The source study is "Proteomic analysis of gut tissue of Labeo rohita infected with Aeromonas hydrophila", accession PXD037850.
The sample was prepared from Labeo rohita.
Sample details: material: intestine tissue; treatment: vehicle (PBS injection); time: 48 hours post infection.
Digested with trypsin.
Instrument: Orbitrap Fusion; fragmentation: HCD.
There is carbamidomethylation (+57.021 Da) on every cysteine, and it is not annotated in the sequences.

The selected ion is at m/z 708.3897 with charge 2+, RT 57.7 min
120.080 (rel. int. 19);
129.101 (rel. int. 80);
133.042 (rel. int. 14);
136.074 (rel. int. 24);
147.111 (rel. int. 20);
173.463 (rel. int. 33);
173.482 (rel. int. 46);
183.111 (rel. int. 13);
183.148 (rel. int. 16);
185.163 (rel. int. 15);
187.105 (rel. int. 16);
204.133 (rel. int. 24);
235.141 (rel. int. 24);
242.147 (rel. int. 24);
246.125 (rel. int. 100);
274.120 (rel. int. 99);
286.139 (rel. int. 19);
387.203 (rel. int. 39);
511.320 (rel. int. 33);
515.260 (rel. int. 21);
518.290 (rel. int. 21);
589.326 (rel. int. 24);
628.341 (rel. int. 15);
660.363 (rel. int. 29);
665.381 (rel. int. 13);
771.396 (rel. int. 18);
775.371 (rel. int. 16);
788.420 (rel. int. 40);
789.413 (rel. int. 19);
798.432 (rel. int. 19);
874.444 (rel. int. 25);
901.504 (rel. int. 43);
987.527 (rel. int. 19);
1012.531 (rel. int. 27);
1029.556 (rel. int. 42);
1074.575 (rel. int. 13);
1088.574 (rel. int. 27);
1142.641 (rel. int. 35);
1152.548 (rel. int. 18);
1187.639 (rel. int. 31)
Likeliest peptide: CLLQIQAASGQVK
Match confidence: near certain
Next best: none in contention
Elemental formula: C60H106N18O19S; Calculated monoisotopic mass: 1414.7602 Da; Precursor mass error: +3.3 ppm; Explained intensity: 59%; Bond coverage: 8 of 12; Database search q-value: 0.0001; Neutral mass: 1414.765 Da; Order taken from the database: C1-L2, S9-V12
Peak labels: [(129.101, "y1-H2O"), (133.042, "a1"), (147.111, "y1"), (242.147, "internal-LQ"), (246.125, "a2"), (274.120, "b2"), (387.203, "b3"), (515.260, "b4"), (518.290, "y5"), (589.326, "y6"), (628.341, "b5"), (660.363, "y7"), (771.396, "y8-NH3"), (788.420, "y8"), (901.504, "y9"), (1012.531, "y10-NH3"), (1029.556, "y10"), (1142.641, "y11")]